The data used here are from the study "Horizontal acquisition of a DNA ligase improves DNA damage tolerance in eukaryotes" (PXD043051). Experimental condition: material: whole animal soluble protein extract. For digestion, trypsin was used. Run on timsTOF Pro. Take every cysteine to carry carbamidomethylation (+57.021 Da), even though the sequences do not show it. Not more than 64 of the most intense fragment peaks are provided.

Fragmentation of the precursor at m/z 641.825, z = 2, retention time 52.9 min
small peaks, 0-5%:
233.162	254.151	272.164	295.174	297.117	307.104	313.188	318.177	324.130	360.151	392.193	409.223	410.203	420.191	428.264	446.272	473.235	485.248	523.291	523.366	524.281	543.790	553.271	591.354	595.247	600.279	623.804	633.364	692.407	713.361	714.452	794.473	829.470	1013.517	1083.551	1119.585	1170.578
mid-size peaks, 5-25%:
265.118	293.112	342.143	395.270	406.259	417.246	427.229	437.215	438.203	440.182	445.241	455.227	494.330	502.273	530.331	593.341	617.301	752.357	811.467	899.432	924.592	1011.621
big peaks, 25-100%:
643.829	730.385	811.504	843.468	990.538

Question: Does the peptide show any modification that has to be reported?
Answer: The answer is no.

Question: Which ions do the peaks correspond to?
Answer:
a2: 265.118
b2: 293.112
b3: 440.182
y4-NH3: 485.248
y4: 502.273
b4: 553.271
y5-NH3: 600.279
y5: 617.301
y6-NH3: 713.361
y6: 730.385
y7: 843.468
y8: 990.538
y9: 1119.585

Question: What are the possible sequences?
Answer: YEFLLDQAQR, probability 0.99

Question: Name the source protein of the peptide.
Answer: Cell division cycle 5-like protein (IZO911_LOCUS10698, A0A813XHY9, Adineta steineri), residues 100 to 109; the same sequence is also encoded elsewhere (other genes: 7).

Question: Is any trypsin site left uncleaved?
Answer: None were missed.

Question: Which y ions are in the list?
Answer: y4, y5, y6, y7, y8 and y9.

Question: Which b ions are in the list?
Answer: b2, b3 and b4.